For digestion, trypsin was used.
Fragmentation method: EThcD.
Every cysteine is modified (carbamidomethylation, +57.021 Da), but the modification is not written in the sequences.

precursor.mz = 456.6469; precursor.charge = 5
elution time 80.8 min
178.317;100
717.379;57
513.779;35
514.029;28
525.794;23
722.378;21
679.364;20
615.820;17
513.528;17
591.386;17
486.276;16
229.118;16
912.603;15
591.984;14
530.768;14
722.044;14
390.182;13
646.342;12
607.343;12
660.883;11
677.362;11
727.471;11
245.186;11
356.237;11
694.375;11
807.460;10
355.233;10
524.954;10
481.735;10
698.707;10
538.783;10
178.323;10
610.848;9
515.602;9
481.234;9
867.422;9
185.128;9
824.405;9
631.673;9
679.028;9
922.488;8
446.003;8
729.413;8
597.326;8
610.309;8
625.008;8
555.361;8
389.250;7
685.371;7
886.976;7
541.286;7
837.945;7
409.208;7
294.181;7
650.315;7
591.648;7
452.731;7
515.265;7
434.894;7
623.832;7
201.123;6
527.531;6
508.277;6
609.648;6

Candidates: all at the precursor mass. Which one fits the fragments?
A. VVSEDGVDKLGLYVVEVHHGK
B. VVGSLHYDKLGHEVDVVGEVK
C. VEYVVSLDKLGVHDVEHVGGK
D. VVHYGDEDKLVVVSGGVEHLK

Selected: C, VEYVVSLDKLGVHDVEHVGGK. Count of matched b, y, c and z ions: 2 for A, 3 for B, 24 for C and 3 for D.

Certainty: 99%
Assignments:
y10^2 538.783
y12^2 623.832
z6 610.309
z8 824.405
z9^2 481.234
z10^2 530.768
z12^2 615.820
z17^2 886.976
z17^3 591.648
z19^3 679.028
z20^3 722.044
b2 229.118
c3 409.208
c4 508.277
c5 607.343
c6 694.375
c7 807.460
c8 922.488
c9^2 525.794
c11^2 610.848
c13^3 486.276
c17^3 646.342
c18^3 679.364
c20^3 717.379
a2 201.123
z9^2 isotope 481.735
z17^3 isotope 591.984
z20^3 isotope 722.378